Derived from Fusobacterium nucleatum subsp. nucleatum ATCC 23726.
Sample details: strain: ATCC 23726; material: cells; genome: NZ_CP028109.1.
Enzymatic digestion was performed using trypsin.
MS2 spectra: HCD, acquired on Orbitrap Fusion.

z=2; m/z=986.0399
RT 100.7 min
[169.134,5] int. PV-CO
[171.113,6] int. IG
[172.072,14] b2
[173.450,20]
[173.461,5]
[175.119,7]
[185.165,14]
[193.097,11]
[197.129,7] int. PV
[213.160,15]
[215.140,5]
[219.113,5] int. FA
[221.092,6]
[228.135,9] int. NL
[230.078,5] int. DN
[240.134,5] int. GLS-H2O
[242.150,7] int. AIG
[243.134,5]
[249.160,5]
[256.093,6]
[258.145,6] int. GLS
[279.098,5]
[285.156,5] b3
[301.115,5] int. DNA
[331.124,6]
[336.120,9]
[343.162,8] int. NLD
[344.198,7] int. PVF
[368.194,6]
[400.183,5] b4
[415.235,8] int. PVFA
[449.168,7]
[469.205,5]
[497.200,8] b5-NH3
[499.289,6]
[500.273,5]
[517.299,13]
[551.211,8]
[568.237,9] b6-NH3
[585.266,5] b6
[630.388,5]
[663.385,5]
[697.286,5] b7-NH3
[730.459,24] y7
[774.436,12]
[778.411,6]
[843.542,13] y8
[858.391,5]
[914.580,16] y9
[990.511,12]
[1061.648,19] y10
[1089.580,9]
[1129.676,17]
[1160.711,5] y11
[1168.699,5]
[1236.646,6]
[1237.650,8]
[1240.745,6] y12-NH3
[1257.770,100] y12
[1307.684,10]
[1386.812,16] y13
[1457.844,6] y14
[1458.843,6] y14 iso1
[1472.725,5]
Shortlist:
  GNLDNAEPVFAIGGLSLRK, probability 0.99
Molecular formula: C87H143N25O27; Precursor error: +3.4 ppm; Bonds covered: 11 of 18; From protein: CRISPR-associated regulatory protein, DevR family (cst2, D5RD29); Position in protein: 211-229
Likely co-fragmented peptide: GYDSAGIAFVTDSGIQIEK/2 at m/z 985.99, with b2 221.092, b3 336.120, y4 517.299, b6 551.211, y7 774.436, y9 990.511, y10 1089.580, y11 1236.646, y12 1307.684